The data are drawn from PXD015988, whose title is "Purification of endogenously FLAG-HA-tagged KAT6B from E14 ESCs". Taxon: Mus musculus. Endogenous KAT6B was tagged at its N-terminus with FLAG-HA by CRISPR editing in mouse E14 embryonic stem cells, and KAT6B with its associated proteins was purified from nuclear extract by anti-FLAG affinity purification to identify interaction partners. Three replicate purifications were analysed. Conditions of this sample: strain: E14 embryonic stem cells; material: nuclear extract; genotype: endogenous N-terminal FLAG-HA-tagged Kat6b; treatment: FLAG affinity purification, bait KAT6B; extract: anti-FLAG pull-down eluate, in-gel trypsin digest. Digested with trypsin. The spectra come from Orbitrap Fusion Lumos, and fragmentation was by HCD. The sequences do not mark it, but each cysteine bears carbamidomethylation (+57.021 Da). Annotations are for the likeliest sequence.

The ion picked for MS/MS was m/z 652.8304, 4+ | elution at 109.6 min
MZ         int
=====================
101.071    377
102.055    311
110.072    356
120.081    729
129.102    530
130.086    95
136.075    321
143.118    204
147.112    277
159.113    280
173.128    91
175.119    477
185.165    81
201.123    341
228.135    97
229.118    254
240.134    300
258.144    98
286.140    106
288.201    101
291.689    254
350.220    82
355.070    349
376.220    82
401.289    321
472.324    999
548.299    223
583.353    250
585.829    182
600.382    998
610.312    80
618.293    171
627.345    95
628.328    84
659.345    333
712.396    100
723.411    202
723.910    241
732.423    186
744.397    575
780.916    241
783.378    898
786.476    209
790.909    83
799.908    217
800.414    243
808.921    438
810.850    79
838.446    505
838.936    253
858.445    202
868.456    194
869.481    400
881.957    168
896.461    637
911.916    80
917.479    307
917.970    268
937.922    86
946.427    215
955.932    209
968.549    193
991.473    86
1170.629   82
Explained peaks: 175.119 is y1, 288.201 is y2, 401.289 is y3, 472.324 is y4, 600.382 is y5, 786.476 is y7, 723.411 is y13²⁺, 780.916 is y14²⁺, 838.446 is y15²⁺, 881.957 is y16²⁺, 917.479 is y17²⁺, 258.144 is b2, 628.328 is b5, 911.916 is b16²⁺, 583.353 is y5-NH3, 240.134 is b2-H2O, 610.312 is b5-H2O, 810.850 is b14-H2O²⁺, 946.427 is b17-H2O²⁺, 102.055 is a1, 101.071 is Imm-Q, 120.081 is Imm-F, 723.910 is y13²⁺+i
Possible identities:
1. EKEQLM(+15.99)ASDDFGRDLASVQALLR (99%)
Chemical formula: C110H182N32O39S
Explained intensity: 42%
Cleavages seen: 13 of 22
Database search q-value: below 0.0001
Protein's organism: Mus musculus
Observed mass: 2607.292 Da
Order not shown by the fragments: E1-K2, E3-L5, F11-A16, S17-V18